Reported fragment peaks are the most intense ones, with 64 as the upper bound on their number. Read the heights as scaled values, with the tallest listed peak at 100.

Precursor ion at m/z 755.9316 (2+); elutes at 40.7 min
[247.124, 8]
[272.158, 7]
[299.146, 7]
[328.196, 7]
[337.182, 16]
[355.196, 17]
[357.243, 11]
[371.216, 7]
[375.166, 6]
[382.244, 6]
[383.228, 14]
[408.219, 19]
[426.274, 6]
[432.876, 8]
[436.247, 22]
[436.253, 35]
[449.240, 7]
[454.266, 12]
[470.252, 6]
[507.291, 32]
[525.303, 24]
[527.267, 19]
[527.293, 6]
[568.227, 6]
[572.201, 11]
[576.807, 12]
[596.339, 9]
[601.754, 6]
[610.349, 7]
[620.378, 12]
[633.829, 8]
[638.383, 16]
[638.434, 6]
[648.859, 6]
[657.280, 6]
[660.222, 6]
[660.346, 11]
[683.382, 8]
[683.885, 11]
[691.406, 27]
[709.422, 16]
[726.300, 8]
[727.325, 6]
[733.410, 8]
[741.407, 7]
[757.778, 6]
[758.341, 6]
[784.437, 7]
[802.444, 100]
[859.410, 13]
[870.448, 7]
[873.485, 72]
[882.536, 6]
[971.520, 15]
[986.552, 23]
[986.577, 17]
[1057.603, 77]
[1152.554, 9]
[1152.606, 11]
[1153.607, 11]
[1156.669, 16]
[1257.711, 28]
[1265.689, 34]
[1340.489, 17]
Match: GPVTVAIAPYAGGPLK 0.90
Precursor mass error: -4.5 ppm
Share of listed intensity explained: 54%
Protein: DUF1131 domain-containing protein (CCNA_00058, A0A0H3C558)
Protein positions: 35-50
Stretches of unproven order: G1-V3, P9-G13, P14-K16
Peak labels: TVA internal 272.158; b4-H2O 337.182; b4 355.196; y3 357.243; b5-H2O 436.253; b5 454.266; b6-H2O 507.291; b6 525.303; b7-H2O 620.378; b7 638.383; b8-H2O 691.406; b8 709.422; y8 802.444; y9 873.485; y10 986.577; y11 1057.603; y12 1156.669; y13 1257.711

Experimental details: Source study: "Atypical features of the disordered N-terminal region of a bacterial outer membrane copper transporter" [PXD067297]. Organism(s): Caulobacter vibrioides NA1000. Digested with trypsin. Measurements were performed with timsTOF Pro as the instrument.